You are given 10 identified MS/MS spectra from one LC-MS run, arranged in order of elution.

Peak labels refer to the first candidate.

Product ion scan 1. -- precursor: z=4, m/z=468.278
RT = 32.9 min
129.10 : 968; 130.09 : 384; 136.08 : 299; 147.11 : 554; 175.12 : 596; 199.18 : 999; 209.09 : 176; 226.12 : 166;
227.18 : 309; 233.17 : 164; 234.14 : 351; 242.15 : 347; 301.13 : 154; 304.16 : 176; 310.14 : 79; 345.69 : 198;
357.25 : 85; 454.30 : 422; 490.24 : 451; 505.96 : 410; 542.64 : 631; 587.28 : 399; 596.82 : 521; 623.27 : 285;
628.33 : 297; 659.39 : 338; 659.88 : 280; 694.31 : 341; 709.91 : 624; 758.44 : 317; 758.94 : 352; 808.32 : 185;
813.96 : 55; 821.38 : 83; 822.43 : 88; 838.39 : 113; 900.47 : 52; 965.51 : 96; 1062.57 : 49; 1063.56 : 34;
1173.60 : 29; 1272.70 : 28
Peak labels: 129.10 y1-H2O, 130.09 y1-NH3, 147.11 y1, 199.18 a2, 227.18 b2, 357.25 y3, 454.30 y4, 505.96 y14^3, 659.39 y12^2, 709.91 y13^2, 758.44 y14^2, 758.94 y14^2+i, 813.96 y15-NH3^2
Suggested sequence: LLQPTEAPRKPANPPIK (0.90)
Mods: none
Molecular formula: C85H144N24O23
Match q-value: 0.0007

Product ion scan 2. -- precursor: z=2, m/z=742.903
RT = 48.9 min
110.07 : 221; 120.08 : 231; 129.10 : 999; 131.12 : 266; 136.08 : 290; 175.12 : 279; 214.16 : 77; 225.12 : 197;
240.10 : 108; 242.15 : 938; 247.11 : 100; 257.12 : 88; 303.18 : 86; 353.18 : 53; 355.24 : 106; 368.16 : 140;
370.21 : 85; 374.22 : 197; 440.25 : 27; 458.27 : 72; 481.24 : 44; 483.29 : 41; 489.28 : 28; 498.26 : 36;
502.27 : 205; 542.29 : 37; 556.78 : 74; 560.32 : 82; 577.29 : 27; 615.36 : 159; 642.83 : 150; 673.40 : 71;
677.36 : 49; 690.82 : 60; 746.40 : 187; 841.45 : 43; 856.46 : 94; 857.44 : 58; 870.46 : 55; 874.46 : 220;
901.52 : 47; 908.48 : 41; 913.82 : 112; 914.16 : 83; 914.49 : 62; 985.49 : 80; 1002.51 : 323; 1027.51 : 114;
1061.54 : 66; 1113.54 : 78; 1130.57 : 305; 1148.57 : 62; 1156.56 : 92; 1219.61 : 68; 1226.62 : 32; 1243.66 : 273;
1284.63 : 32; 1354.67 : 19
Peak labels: 175.12 y1, 214.16 a2, 225.12 b2-NH3, 242.15 b2, 303.18 y2, 355.24 b3, 370.21 int. QIQ, 374.22 y3, 483.29 b4, 502.27 y4, 615.36 y5, 746.40 y6, 857.44 y7-NH3, 870.46 b7, 874.46 y7, 985.49 y8-NH3, 1002.51 y8, 1113.54 y9-NH3, 1130.57 y9, 1243.66 y10
Suggested sequence: LQIQQQMLQAQR (0.99)
Mods: none
Molecular formula: C62H109N21O19S
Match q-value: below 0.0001

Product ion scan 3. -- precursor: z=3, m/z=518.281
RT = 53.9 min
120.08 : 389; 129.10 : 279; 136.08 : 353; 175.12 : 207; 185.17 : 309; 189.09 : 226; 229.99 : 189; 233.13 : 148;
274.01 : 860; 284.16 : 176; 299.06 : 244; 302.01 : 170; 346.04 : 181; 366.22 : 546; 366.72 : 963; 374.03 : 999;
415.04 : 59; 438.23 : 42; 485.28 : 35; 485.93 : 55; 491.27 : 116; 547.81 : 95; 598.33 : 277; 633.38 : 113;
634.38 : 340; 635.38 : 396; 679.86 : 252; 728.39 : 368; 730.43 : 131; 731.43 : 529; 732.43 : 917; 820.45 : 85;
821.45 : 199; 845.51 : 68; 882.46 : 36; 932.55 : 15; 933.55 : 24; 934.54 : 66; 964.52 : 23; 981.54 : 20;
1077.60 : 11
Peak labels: 120.08 immonium F, 136.08 immonium Y, 175.12 y1, 485.93 y12^3, 491.27 y8^2, 547.81 y9^2, 598.33 y10^2, 679.86 y11^2, 728.39 y12^2, 882.46 y7, 981.54 y8
Suggested sequence: PPYTIVYFPSRGR (0.99)
Mods: none
Molecular formula: C74H109N19O18
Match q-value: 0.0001

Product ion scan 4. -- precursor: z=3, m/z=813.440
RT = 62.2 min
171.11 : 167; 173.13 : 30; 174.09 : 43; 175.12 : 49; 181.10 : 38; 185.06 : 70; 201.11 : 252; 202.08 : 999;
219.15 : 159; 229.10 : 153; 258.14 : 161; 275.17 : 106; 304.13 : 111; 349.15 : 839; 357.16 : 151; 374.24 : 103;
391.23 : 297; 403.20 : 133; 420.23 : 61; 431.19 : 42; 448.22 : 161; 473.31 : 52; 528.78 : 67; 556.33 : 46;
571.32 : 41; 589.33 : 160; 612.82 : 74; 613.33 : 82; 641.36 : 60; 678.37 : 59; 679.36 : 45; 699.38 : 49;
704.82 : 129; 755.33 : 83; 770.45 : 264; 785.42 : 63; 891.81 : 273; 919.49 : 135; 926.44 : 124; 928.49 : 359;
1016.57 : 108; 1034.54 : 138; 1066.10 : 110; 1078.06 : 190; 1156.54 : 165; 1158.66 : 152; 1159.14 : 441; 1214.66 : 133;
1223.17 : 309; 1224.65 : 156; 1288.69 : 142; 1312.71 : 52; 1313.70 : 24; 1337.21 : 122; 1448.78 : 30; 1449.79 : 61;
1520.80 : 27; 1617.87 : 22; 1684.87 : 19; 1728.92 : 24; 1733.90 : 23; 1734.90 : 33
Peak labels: 171.11 b2, 770.45 y6, 1034.54 y18^2, 1078.06 y19^2, 1312.71 y11, 1449.79 y12, 1520.80 y13
Suggested sequence: VALSGLDVYAHNVETVPELQRK (0.90)
Mods: none
Molecular formula: C108H176N30O34
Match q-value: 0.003

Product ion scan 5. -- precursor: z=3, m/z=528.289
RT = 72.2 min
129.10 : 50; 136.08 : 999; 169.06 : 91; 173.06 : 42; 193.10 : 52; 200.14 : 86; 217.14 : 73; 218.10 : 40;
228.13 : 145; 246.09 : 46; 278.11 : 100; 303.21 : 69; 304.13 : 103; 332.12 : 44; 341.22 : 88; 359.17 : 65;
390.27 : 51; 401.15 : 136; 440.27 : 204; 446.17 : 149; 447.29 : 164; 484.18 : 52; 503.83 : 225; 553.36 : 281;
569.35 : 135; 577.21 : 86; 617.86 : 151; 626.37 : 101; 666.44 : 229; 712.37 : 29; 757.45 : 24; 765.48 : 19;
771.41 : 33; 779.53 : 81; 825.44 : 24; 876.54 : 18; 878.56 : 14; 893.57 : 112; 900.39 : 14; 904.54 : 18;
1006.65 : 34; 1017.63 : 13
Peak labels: 129.10 y1-H2O, 136.08 immonium Y, 169.06 b2, 200.14 int. LN-CO, 218.10 int. NM-CO, 228.13 int. LN, 246.09 int. NM, 278.11 int. YN, 303.21 y2, 304.13 a3, 332.12 b3, 341.22 int. LNL, 359.17 int. NML, 390.27 y6^2, 440.27 y3, 446.17 b4, 447.29 y7^2, 503.83 y8^2, 553.36 y4, 569.35 y9^2, 577.21 b5, 617.86 y10-NH3^2, 626.37 y10^2, 666.44 y5, 779.53 y6, 876.54 y7-NH3, 893.57 y7, 900.39 b8-NH3, 1006.65 y8
Suggested sequence: [Gln->pyro-Glu]-QGYNMLNLLIHRK (0.99)
Mods: cyclisation to pyroglutamate on the N-terminus
Molecular formula: C71H115N21O18S
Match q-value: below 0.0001

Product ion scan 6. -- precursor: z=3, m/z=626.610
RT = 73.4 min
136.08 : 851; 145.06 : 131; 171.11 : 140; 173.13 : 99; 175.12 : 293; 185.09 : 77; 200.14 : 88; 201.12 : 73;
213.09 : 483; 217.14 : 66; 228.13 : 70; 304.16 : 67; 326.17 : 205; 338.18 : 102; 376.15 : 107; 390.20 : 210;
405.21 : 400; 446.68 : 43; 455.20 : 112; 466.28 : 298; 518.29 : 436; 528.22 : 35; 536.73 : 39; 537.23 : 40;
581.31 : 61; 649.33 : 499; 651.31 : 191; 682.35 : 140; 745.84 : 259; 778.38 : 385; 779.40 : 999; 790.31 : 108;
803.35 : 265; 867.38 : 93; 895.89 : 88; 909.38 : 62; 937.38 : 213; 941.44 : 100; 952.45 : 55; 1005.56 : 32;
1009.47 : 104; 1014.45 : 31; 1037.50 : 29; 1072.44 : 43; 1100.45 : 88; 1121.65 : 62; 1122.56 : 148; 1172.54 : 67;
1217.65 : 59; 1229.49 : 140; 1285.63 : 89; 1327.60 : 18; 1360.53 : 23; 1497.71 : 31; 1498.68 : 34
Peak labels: 136.08 immonium Y, 145.06 b2, 175.12 y1, 304.16 y2, 405.21 y3, 518.29 y4, 649.33 y5, 745.84 y11^2, 778.38 y6, 790.31 b7, 803.35 y12^2, 867.38 y13^2, 895.89 y14^2, 937.38 b8, 941.44 y7, 1072.44 a9, 1100.45 b9, 1229.49 b10, 1360.53 b11
Suggested sequence: SGQDMRDFYEMLTER (0.99)
Mods: none
Molecular formula: C78H120N22O28S2
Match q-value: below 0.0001
Looks chimeric with: LGTDPTHVMGLYPDLLPTDYRK (4+), giving 171.11 b2, 466.28 y3, 581.31 y4, 682.35 y5, 779.40 y6, 952.45 b9, 1009.47 b10, 1122.56 b11, 1217.65 y10, 1285.63 b12, 1497.71 b14

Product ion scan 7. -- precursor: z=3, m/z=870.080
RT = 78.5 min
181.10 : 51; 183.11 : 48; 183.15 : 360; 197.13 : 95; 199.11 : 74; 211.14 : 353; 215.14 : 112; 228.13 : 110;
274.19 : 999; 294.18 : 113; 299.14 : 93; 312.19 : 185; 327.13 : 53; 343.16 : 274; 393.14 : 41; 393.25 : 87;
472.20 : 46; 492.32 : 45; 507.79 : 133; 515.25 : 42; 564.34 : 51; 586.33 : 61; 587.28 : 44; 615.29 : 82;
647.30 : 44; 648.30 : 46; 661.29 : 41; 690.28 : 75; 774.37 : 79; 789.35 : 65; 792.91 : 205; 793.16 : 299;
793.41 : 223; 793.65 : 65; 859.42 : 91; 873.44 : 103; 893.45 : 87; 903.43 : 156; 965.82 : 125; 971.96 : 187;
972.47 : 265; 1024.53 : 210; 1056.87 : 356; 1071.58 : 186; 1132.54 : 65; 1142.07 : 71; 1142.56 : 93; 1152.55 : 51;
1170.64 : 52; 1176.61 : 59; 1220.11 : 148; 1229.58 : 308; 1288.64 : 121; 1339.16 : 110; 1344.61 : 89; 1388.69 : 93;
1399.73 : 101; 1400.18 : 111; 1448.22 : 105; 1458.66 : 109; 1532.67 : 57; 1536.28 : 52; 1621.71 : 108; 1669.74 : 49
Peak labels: 228.13 b2, 343.16 b3, 587.28 y5, 615.29 y11^2, 690.28 y6, 789.35 y7, 1132.54 y10, 1229.58 y11, 1344.61 y12, 1458.66 y13, 1621.71 y14
Suggested sequence: INDLEAAFIYNDPTLEVCHSESK (0.90)
Mods: none
Molecular formula: C114H174N28O40S
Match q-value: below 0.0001

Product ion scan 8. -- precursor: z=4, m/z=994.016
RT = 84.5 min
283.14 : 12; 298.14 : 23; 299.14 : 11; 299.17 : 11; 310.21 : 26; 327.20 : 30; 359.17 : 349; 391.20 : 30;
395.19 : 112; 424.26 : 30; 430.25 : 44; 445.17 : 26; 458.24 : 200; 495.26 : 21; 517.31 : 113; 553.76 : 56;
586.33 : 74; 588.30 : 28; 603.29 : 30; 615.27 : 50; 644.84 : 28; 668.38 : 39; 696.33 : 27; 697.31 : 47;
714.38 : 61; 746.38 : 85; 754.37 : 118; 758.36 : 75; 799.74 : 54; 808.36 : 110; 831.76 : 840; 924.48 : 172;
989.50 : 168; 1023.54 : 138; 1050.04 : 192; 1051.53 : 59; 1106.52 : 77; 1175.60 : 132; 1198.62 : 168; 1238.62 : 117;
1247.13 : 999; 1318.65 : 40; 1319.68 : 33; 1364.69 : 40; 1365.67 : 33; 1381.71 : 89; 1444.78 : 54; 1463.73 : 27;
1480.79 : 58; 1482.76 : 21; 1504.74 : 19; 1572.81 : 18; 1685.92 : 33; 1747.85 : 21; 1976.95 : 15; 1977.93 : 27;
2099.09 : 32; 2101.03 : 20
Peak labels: 298.14 int. PAE, 299.17 int. LQG, 310.21 int. IVP, 327.20 int. NIV, 359.17 b3, 395.19 int. PPAE, 424.26 int. NIVP, 430.25 a4, 445.17 int. NTND, 458.24 b4, 495.26 y9^2, 517.31 y5, 588.30 y11^2, 644.84 y12^2, 668.38 b6, 714.38 y14-NH3^2, 746.38 y7, 831.76 y24^3, 989.50 y9, 1050.04 y20^2, 1175.60 y11, 1198.62 y23^2, 1238.62 y24-NH3^2, 1247.13 y24^2, 1364.69 b13-NH3, 1381.71 b13, 1444.78 y14, 1480.79 b14, 1572.81 y15, 1685.92 y16, 2099.09 y20
Suggested sequence: MNIVPIVNTNDAVVPPAEPNSDLQGVISVKDNDSLAAR (0.90)
Mods: none
Molecular formula: C170H282N48O59S
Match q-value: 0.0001

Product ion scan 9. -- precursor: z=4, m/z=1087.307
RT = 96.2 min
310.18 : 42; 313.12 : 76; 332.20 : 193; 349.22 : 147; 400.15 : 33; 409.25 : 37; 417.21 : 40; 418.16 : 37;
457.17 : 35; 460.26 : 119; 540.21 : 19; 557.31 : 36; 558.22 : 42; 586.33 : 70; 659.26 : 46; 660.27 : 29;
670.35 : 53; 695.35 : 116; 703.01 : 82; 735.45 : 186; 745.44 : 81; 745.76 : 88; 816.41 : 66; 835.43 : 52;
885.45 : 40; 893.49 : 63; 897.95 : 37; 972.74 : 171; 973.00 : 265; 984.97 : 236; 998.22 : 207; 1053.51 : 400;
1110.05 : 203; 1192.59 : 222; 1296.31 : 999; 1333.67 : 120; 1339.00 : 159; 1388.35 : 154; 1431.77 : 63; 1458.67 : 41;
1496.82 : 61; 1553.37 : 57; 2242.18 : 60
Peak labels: 332.20 b3, 409.25 int. PLTP, 460.26 b4, 557.31 b5, 695.35 y11^2, 816.41 y13^2, 885.45 b16-H2O^2, 897.95 y14^2, 984.97 y16^2, 1053.51 y17^2, 1110.05 y18^2, 1192.59 y30^3, 1296.31 y33^3, 1339.00 y34^3
Suggested sequence: ALFQPLTPGSREFEDVLNILHSSYLEPSSVTYFNYRR (0.90)
Mods: none
Molecular formula: C199H297N51O59
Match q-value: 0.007

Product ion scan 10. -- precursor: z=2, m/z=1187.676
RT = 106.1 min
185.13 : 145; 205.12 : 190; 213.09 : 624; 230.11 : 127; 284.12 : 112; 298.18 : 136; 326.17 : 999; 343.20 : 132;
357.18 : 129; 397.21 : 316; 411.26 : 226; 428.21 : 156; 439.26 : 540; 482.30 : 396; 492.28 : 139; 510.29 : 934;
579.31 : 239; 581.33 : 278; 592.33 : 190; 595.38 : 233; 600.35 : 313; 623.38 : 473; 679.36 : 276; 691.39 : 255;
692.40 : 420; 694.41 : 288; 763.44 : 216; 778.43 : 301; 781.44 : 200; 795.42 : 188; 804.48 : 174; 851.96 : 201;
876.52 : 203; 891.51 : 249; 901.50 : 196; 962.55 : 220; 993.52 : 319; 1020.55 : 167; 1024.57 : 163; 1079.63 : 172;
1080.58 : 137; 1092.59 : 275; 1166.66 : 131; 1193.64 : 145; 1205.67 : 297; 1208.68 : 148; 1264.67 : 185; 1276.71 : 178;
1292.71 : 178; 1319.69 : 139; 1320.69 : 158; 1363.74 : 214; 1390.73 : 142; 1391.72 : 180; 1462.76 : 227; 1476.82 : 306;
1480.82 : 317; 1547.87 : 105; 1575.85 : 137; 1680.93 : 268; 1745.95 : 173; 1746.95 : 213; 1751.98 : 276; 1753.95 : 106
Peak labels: 185.13 b2, 205.12 y2, 284.12 int. APD, 298.18 int. ISP, 326.17 int. PDL, 397.21 b4, 439.26 int. PDLL, 482.30 a5, 492.28 b5-H2O, 510.29 b5, 592.33 int. PHLMI, 595.38 a6, 623.38 b6, 691.39 int. PHLMIV, 694.41 b7, 763.44 b8-H2O, 781.44 b8, 876.52 b9-H2O, 1079.63 y10, 1166.66 y11, 1208.68 b12, 1480.82 y14, 1680.93 y16, 1751.98 y17
Suggested sequence: LAPDLLASISNISPHLMIVIASV (0.90)
Mods: none
Molecular formula: C108H184N26O31S
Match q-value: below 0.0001

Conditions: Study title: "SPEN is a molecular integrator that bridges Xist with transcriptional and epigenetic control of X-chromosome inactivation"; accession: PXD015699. Sample species: Mus musculus. Recorded for this sample: material: nuclear extract; extract: GFP-trap immunoprecipitate. Proteolysis was carried out with trypsin. Fragmentation: HCD; instrument: Q Exactive HF-X.